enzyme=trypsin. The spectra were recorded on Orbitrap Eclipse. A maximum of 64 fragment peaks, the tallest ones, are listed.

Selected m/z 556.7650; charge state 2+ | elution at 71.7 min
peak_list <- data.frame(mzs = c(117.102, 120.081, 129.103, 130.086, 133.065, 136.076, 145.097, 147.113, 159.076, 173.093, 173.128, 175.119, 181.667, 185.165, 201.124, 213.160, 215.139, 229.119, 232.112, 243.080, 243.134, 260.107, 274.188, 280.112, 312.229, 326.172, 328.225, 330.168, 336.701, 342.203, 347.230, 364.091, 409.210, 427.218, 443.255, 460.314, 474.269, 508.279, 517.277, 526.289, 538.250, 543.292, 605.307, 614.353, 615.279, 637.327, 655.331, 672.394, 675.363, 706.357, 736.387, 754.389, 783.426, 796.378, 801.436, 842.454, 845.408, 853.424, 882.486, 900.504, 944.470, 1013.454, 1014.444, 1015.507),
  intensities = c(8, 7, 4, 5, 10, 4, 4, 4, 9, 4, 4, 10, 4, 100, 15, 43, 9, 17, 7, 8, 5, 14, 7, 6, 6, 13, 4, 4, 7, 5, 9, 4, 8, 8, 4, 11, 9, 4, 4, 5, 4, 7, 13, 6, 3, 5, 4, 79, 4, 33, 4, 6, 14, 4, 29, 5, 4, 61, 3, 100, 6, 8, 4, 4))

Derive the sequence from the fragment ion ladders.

Taking the precursor at m/z 556.7650 with its charge of 2+, we get a neutral mass of 1111.515 Da.

Starting from water plus a proton (19.018), the y series reads from the C-terminus:
y1 175.119: +156.101 = R
y2 274.188: +99.069 = V
y4 474.269: +200.081 = possibly A + E
y5 605.307: +131.038 = M
y6 706.357: +101.050 = T
y7 853.424: +147.067 = F
y8 1013.454: +160.030 = C(+57.02)
Going from the last y ion to the whole peptide (MH+): 99.07 = V

Reading, N- to C-terminus: VC(cam)FTM{200.081}VR (unresolved stretches are given as masses).

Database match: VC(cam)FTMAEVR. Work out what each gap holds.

AE weighs 200.080, for the gap of 200.081.
Its calculated mass is 1111.515 Da, and the precursor gives 1111.515.

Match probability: 99%
Annotated peaks:
175.119	y1
274.188	y2
474.269	y4
605.307	y5
706.357	y6
853.424	y7
427.218	y7(2+)
1013.454	y8
260.107	b2
232.112	a2
120.081	immonium F
Probable co-eluting peptide: VIVEPDLTVK [z=2] - y1 147.113, b2 213.160, b3 312.229, y3 347.230, y4 460.314, y6 672.394, y7 801.436, y8 900.504